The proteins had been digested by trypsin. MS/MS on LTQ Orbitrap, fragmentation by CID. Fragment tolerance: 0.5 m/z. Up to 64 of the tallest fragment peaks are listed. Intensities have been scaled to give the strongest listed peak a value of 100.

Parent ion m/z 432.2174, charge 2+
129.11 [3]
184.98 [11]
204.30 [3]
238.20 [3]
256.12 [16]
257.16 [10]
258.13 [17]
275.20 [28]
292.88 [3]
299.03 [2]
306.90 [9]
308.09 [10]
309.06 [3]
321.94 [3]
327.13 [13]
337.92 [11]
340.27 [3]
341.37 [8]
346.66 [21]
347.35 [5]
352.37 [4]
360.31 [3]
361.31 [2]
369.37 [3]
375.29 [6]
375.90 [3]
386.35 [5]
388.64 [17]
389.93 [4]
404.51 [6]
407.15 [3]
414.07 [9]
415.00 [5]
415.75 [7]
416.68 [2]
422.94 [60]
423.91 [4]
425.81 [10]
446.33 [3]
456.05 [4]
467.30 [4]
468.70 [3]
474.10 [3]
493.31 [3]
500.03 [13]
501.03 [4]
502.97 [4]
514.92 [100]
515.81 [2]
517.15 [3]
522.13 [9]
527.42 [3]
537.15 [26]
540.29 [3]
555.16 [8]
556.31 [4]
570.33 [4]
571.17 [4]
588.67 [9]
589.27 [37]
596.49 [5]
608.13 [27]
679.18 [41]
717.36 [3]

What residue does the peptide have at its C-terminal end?
K, that is, lysine.

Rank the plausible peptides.
SPAAFDQK
Estimated confidence: very high, 99%
Other contenders: n/a

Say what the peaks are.
184.98 is b2, 238.20 is b3-18, 256.12 is b3, 258.13 is y2-17, 275.20 is y2, 327.13 is b4, 388.64 is y7^2, 422.94 is parent-18^2, 474.10 is b5, 537.15 is y4, 589.27 is b6, 608.13 is y5, 679.18 is y6, 717.36 is b7